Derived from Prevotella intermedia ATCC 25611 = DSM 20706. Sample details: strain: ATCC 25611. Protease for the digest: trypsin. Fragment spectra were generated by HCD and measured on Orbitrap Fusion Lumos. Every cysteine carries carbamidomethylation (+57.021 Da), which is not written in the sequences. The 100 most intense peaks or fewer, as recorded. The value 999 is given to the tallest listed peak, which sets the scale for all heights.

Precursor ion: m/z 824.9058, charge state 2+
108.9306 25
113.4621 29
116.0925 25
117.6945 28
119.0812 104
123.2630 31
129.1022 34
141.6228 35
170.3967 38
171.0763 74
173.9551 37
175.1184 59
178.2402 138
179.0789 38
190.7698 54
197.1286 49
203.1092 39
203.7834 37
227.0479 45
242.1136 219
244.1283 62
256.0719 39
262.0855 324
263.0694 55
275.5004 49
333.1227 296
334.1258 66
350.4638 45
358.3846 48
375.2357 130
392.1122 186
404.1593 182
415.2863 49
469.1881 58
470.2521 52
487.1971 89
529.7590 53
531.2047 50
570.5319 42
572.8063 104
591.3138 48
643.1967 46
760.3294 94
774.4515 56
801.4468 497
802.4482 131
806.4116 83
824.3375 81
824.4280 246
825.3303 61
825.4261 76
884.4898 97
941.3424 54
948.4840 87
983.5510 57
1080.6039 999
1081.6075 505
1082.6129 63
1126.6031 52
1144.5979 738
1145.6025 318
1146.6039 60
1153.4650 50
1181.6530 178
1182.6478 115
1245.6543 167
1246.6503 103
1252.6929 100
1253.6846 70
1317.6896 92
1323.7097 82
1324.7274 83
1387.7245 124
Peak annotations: y1 +R at 175.1184, y3 +SL at 375.2357, y5 +TD at 591.3138, y7 +PI at 801.4468, y8 +M[+15.9949] at 948.4840, y10 +PV at 1144.5979, y10++ at 572.8063, y11 +T at 1245.6543, y13 +AA at 1387.7245, b2 +TC at 262.0855, b3 +A at 333.1227, b4 +A at 404.1593, y8-CH4SO at 884.4898, y9-CH4SO at 983.5510, y10-CH4SO at 1080.6039, y10-H2O at 1126.6031, y11-CH4SO at 1181.6530, y12-CH4SO at 1252.6929, b5-H2O at 487.1971, PV internal at 197.1286, AAT internal at 244.1283, b3 isotope at 334.1258, y7 isotope at 802.4482, y10-CH4SO isotope at 1081.6075, y10-CH4SO 2nd isotope at 1082.6129, y10 isotope at 1145.6025, y10 2nd isotope at 1146.6039, y11-CH4SO isotope at 1182.6478, y11 isotope at 1246.6503
Matches:
1. TCAATPVM[+15.9949]PITDSLR 99%
Mods: oxidation on M8
Elemental formula: C68H117N19O24S2
Calculated mass: 1647.7960 Da
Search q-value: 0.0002
Precursor neutral mass: 1647.797 Da
Residues the ladder does not order: T1-C2, P6-V7, P9-I10, T11-D12, S13-L14